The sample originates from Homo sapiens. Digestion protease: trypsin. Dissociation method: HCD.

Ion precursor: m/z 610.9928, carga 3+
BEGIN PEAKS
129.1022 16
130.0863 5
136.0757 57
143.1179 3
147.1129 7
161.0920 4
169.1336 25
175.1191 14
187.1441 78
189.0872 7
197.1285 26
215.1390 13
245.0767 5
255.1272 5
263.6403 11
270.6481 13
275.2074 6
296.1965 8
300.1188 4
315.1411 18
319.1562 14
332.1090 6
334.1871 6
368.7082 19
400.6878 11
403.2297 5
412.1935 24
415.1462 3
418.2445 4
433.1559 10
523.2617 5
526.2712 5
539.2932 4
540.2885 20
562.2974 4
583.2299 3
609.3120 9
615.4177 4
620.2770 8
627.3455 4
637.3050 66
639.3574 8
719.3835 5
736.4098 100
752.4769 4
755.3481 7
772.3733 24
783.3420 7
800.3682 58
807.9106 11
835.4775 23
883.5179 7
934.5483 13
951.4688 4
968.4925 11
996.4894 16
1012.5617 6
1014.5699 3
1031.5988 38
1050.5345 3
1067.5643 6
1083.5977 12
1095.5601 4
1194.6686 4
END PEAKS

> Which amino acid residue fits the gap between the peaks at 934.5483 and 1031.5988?
Observed 97.0505, residue mass 97.0528, matched to proline (P).

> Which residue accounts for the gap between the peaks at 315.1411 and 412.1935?
Observed 97.0524, residue mass 97.0528, matched to proline (P).

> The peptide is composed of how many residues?
15 residues.

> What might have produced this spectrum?
(+43.01)-RDPPQYPVVPVHLDR, 0.99

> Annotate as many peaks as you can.
175.1191 (y1); 403.2297 (y3); 540.2885 (y4); 270.6481 (y4(2+)); 639.3574 (y5); 736.4098 (y6); 368.7082 (y6(2+)); 835.4775 (y7); 418.2445 (y7(2+)); 934.5483 (y8); 1031.5988 (y9); 1194.6686 (y10); 315.1411 (b2); 412.1935 (b3); 255.1272 (b4(2+)); 637.3050 (b5); 319.1562 (b5(2+)); 800.3682 (b6); 400.6878 (b6(2+)); 996.4894 (b8); 1095.5601 (b9); 523.2617 (y4-NH3); 719.3835 (y6-NH3); 1014.5699 (y9-NH3); 807.9106 (y14-NH3(2+)); 620.2770 (b5-NH3); 783.3420 (b6-NH3); 609.3120 (a5); 772.3733 (a6); 968.4925 (a8); 1067.5643 (a9); 169.1336 (int(PV-CO)); 197.1285 (int(PV)); 296.1965 (int(PVV)); 334.1871 (int(PVH)); 562.2974 (int(PVHLD)); 136.0757 (immonium Y)

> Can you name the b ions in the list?
b2, b3, b4, b5, b6, b8 and b9.

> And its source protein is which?
Non-secretory ribonuclease (RNASE2, P10153), residues 145 to 159.

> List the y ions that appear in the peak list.
y1, y3, y4, y5, y6, y7, y8, y9 and y10.